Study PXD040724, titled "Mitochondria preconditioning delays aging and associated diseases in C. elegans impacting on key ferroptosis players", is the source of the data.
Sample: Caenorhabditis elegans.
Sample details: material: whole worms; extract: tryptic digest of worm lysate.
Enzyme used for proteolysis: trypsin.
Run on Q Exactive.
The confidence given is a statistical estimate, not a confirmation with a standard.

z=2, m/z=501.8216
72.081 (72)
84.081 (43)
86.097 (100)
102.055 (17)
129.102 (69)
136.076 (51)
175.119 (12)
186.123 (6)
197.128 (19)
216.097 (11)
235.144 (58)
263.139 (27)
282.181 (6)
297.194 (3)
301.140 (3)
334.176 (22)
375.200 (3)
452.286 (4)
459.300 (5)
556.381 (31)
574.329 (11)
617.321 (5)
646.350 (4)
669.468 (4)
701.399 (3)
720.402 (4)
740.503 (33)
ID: VYAIPAIKK [high]
PTMs: none
Elemental formula: C49H83N11O11
Calculated monoisotopic mass: 1001.6274 Da
Matched intensity: 83%
Measured neutral mass: 1001.629 Da
Stretches of unproven order: P5-K9
Annotated peaks:
86.097 → L/I immonium
72.081 → V immonium
129.102 → y1-H2O
235.144 → a2
136.076 → Y immonium
84.081 → K-NH3 immonium
740.503 → y7
556.381 → y5
263.139 → b2
334.176 → b3
282.181 → int. AIP
669.468 → y6
452.286 → y8²⁺